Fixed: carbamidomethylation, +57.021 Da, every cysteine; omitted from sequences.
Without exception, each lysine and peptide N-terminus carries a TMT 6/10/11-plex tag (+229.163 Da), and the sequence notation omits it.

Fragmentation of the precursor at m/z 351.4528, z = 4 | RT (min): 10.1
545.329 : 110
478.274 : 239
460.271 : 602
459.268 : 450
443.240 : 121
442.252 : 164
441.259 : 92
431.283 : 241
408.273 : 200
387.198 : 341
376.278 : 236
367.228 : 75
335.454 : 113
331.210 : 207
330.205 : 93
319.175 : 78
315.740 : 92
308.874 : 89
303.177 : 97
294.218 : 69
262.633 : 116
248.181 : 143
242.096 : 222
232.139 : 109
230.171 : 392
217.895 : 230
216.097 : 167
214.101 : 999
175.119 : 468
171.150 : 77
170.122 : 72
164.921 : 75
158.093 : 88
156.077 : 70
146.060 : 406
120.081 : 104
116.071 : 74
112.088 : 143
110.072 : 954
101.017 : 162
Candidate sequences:
1. KDLHM[Oxidation]ER (low, 55%)
Precursor neutral mass: 1401.782 Da
Explained peaks: imm H (110.072); imm R-NH3 (112.088); y1-NH3 (158.093); y1 (175.119); intact tag (230.171); b1++ (294.218); precursor-CH4SO++++ (335.454); y3-CH4SO (387.198); b3++ (408.273)

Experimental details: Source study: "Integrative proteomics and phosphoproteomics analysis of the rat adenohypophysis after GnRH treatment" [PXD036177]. Taxonomy: Rattus norvegicus. Recorded for this sample: material: adenohypophysis; multiplexed conditions: negative control and GnRH (gonadorelin) treated. Proteins were subjected to digestion with trypsin. The instrument in this experiment was Q Exactive HF; ions were fragmented by HCD.